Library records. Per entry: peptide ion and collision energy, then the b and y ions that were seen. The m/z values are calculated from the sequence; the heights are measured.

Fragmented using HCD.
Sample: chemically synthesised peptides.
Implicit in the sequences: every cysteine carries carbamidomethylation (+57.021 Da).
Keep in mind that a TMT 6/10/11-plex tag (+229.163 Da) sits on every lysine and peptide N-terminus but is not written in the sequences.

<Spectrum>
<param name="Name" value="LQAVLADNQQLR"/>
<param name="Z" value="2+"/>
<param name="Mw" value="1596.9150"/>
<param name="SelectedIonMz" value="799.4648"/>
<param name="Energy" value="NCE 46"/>
<Mz>175.119 288.203 343.254 416.262 471.313 542.350 544.320 641.418 658.363 754.502 773.390 825.540 844.427 940.567 957.511 1054.609 1056.580 1127.617 1255.675 1423.811</Mz>
<i>0.76 0.13 0.79 0.10 1.00 1.00 0.07 0.65 0.64 0.25 0.04 0.06 0.05 0.10 0.04 0.02 0.03 0.03 0.02 0.01</i>
<label>"y1" "y2" "b1" "y3" "b2" "b3" "y4" "b4" "y5" "b5" "y6" "b6" "y7" "b7" "y8" "b8" "y9" "y10" "y11" "b11"</label>
</Spectrum>

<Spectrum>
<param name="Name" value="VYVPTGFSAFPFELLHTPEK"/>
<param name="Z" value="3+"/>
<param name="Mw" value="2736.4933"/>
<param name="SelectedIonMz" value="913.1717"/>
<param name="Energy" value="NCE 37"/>
<Mz>329.239 376.276 420.742 492.302 505.318 591.370 602.371 703.419 720.408 789.471 829.461 840.478 846.492 953.562 993.561 1018.048 1066.646 1074.072 1080.593 1123.607 1151.630 1195.688 1298.698 1342.757 1439.810 1671.862</Mz>
<i>0.20 0.26 0.03 0.38 0.05 0.64 1.00 0.45 0.05 0.11 0.01 0.23 0.17 0.09 0.07 0.01 0.04 0.02 0.08 0.03 0.19 0.02 0.23 0.02 0.07 0.02</i>
<label>"b1" "y1" "y5^2" "b2" "y2" "b3" "y3" "y4" "y10^2" "b5" "y12^2" "y5" "b6" "y6" "b7" "b16^2" "y7" "y17^2" "b8" "y18^2" "b9" "y8" "b10" "y9" "y10" "b13"</label>
</Spectrum>

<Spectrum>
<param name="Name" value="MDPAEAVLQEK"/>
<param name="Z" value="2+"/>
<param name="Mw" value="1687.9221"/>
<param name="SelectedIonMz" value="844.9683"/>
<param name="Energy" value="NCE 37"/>
<Mz>361.211 376.276 476.238 505.318 573.290 633.377 644.328 746.461 773.370 844.407 916.567 943.476 1045.609 1056.560 1116.646 1184.618 1213.699 1313.661 1328.726</Mz>
<i>0.16 0.21 1.00 0.13 0.02 0.16 0.06 0.19 0.15 0.19 0.10 0.14 0.04 0.09 0.02 0.04 0.29 0.03 0.04</i>
<label>"b1" "y1" "b2" "y2" "b3" "y3" "b4" "y4" "b5" "b6" "y6" "b7" "y7" "b8" "y8" "b9" "y9" "b10" "y10"</label>
</Spectrum>

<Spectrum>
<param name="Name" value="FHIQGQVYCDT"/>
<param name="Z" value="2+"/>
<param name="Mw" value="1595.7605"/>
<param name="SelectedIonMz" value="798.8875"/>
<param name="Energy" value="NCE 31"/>
<Mz>377.239 395.123 406.734 470.764 514.298 520.298 558.186 601.830 627.382 657.255 681.845 739.358 755.440 812.462 940.520 1039.589 1202.652</Mz>
<i>0.05 0.14 0.13 1.00 0.32 0.47 0.06 0.07 0.30 0.01 0.02 0.07 0.26 0.15 0.50 0.37 0.16</i>
<label>"b1" "y3" "b5^2" "b6^2" "b2" "b7^2" "y4" "b8^2" "b3" "y5" "b9^2" "b10^2" "b4" "b5" "b6" "b7" "b8"</label>
</Spectrum>

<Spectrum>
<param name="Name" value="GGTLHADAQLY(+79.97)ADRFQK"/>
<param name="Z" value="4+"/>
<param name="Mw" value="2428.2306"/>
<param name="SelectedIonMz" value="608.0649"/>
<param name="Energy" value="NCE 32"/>
<Mz>326.205 348.206 376.276 383.724 404.256 441.238 445.261 476.756 497.288 504.334 540.785 558.345 597.327 618.802 624.638 651.403 675.344 695.404 739.374 774.892 811.874 832.406 867.924</Mz>
<i>0.03 0.90 0.30 0.31 0.18 0.84 0.21 0.29 0.05 0.06 0.31 1.00 0.09 0.33 0.23 0.08 0.42 0.07 0.13 0.53 0.06 0.73 0.68</i>
<label>"y3^2" "b5^2" "y1" "b6^2" "y4^2" "b7^2" "b3" "b8^2" "y6^2" "y2" "b9^2" "b4" "b10^2" "y7^2" "y13^3" "y3" "y8^2" "b5" "y9^2" "y10^2" "b13^2" "y11^2" "y12^2"</label>
</Spectrum>

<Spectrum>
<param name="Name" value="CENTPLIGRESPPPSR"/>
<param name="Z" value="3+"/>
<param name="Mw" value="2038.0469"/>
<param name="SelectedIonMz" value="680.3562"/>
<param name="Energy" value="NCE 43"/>
<Mz>175.119 228.632 262.151 277.158 359.204 390.201 456.257 491.757 519.243 548.299 553.309 633.286 635.842 640.341 653.367 700.364 703.891 734.334 743.880 760.913 769.384 792.406 825.434 932.975 944.471</Mz>
<i>1.00 0.03 0.05 0.06 0.12 0.32 0.29 0.03 0.29 0.05 0.61 0.45 0.10 0.34 0.16 0.13 0.05 0.72 0.45 0.08 0.20 0.03 0.05 0.07 0.23</i>
<label>"y1" "y4^2" "y2" "y5^2" "y3" "b1" "y4" "y9^2" "b2" "y10^2" "y5" "b3" "b9^2" "y6" "y12^2" "b10^2" "y13^2" "b4" "b11^2" "y14^2" "y7" "b12^2" "y15^2" "b15^2" "b6"</label>
</Spectrum>

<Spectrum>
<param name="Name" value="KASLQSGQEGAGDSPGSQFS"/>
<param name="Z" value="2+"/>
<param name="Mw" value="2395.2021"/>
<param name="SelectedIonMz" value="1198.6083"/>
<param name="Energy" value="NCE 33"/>
<Mz>106.050 253.118 381.177 468.209 525.230 587.428 622.283 658.465 709.315 722.912 745.497 758.430 786.941 844.454 858.581 881.364 887.970 936.497 952.401 965.008 986.640 1008.524 1009.422 1072.553 1073.672 1130.693 1138.465 1146.087 1258.752 1387.795 1444.816 1515.853 1572.875 1687.901 1774.934</Mz>
<i>0.01 0.04 0.04 0.01 0.01 0.22 1.00 0.13 0.25 0.18 0.11 0.20 0.08 0.88 0.18 0.03 0.45 0.06 0.02 0.13 0.28 0.18 0.04 0.24 0.13 0.09 0.02 0.12 0.19 0.18 0.08 0.10 0.03 0.12 0.08</i>
<label>"y1" "y2" "y3" "y4" "y5" "b1" "y6" "b2" "y7" "b10^2" "b3" "b11^2" "b12^2" "b13^2" "b4" "y9" "b14^2" "b15^2" "y10" "b16^2" "b5" "b17^2" "y11" "b18^2" "b6" "b7" "y12" "b19^2" "b8" "b9" "b10" "b11" "b12" "b13" "b14"</label>
</Spectrum>

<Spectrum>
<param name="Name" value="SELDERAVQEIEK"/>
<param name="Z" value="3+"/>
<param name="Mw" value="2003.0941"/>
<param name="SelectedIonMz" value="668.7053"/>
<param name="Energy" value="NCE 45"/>
<Mz>317.202 376.276 446.245 480.253 505.318 559.329 601.359 618.402 665.880 674.356 693.857 747.445 803.398 875.504 1045.609</Mz>
<i>0.20 1.00 0.39 0.09 0.40 0.22 0.09 0.25 0.21 0.76 0.06 0.16 0.17 0.11 0.10</i>
<label>"b1" "y1" "b2" "b6^2" "y2" "b3" "y8^2" "y3" "y9^2" "b4" "b10^2" "y4" "b5" "y5" "y7"</label>
</Spectrum>

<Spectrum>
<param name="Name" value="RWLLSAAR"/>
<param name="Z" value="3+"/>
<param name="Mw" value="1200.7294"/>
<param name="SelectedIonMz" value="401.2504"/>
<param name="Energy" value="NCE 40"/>
<Mz>175.119 193.639 246.156 286.679 317.193 343.221 386.271 399.763 404.225 443.279 478.798 517.309 572.351 630.393 685.435 798.519 816.473 885.551 956.588</Mz>
<i>1.00 0.36 0.14 0.12 0.21 0.14 0.35 0.14 0.99 0.32 0.08 0.55 0.04 0.21 0.06 0.04 0.18 0.06 0.01</i>
<label>"y1" "b1^2" "y2" "b2^2" "y3" "b3^2" "b1" "b4^2" "y4" "b5^2" "b6^2" "y5" "b2" "y6" "b3" "b4" "y7" "b5" "b6"</label>
</Spectrum>

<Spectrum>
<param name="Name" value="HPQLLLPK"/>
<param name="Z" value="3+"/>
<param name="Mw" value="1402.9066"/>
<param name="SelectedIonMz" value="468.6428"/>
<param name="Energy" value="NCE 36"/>
<Mz>237.168 296.674 353.216 367.229 376.276 409.758 464.282 473.328 586.413 592.340 699.497 705.424 812.581 818.509</Mz>
<i>0.15 1.00 0.47 0.43 0.27 0.02 0.03 1.00 0.09 0.18 0.03 0.10 0.01 0.05</i>
<label>"y2^2" "b3^2" "b4^2" "b1" "y1" "b5^2" "b2" "y2" "y3" "b3" "y4" "b4" "y5" "b5"</label>
</Spectrum>

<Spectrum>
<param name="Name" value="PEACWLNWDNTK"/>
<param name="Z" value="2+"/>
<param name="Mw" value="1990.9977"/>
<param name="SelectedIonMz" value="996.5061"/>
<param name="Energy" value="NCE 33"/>
<Mz>327.223 376.276 456.266 477.323 527.303 591.366 687.333 706.393 873.413 892.473 986.497 1006.516 1100.540 1119.600 1286.619 1305.679 1401.646 1465.710 1515.689 1536.747 1616.736</Mz>
<i>0.01 0.46 0.62 0.26 0.37 1.00 0.38 0.24 0.29 0.20 0.32 0.31 0.19 0.15 0.06 0.09 0.20 0.07 0.03 0.07 0.02</i>
<label>"b1" "y1" "b2" "y2" "b3" "y3" "b4" "y4" "b5" "y5" "b6" "y6" "b7" "y7" "b8" "y8" "b9" "y9" "b10" "y10" "b11"</label>
</Spectrum>